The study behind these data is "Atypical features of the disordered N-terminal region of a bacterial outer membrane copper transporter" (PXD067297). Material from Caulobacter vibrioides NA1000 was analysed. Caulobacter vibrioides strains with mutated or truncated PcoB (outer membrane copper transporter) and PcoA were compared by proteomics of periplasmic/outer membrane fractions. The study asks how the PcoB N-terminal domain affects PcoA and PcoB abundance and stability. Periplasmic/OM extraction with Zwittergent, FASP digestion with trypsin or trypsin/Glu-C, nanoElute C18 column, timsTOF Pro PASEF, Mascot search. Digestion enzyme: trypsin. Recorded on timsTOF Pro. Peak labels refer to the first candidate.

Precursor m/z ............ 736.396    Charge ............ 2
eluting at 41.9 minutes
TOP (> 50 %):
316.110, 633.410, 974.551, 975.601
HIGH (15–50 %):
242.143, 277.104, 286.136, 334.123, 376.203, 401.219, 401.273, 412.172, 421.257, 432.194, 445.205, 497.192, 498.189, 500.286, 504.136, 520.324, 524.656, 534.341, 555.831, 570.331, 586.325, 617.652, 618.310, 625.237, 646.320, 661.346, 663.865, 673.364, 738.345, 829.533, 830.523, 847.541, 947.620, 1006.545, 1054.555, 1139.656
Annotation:
- y_2, 277.104
- y_3, 334.123
- y_4, 497.192
- b_4, 421.257
- b_5, 534.341
- b_6, 633.410
- b_8, 847.541
- b_9, 975.601
- b_8-H2O, 829.533
Peptide matches:
1. LLGHLVTLQYGEE | 0.99
Molecular formula: C67H106N16O21; Matched intensity: 28%; From protein: Large ribosomal subunit protein bL25 (rplY, B8GZU9); Species: Caulobacter vibrioides; Measured neutral mass: 1470.777 Da; Specificity: one end was not made by the enzyme; Stretches of unproven order: L1-H4, T7-L8